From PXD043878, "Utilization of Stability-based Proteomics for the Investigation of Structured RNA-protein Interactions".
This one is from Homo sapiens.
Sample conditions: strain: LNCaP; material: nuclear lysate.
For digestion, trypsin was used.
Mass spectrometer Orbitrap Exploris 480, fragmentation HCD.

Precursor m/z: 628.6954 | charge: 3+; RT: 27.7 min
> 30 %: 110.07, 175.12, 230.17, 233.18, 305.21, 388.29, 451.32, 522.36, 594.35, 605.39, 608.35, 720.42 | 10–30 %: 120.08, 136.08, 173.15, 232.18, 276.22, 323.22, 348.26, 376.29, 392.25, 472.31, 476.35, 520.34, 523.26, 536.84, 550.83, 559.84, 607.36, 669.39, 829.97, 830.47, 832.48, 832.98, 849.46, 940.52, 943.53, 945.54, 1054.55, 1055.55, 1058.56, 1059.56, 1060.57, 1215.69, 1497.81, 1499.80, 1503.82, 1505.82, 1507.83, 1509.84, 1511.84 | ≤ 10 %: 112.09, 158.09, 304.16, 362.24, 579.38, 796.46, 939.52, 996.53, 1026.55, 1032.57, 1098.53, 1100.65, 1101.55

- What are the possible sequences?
  [+304.2071]-SK[+304.2071]FEDM[+15.9949]AK[+304.2071], probability 0.99

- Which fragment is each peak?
  120.08 (imm(F)), 305.21 (intact tag), 392.25 (b(1)+), 451.32 (y(1)+), 522.36 (y(2)+), 550.83 (b(4)++), 605.39 (y(3)-CH4SO+), 607.36 (parent-CH4SO+++), 608.35 (b(5)++), 669.39 (y(3)+), 720.42 (y(4)-CH4SO+), 849.46 (y(5)-CH4SO+), 996.53 (y(6)-CH4SO+), 1100.65 (b(4)+), 1215.69 (b(5)+)

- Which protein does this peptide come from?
  High mobility group protein B2 (HMGB2, P26583), residues 58 to 65.

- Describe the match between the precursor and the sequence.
  The m/z should be 628.6954 in theory, so the error is 0.0 ppm.

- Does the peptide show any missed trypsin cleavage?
  Yes, 1: after K2.

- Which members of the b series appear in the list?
  b1, b4 and b5.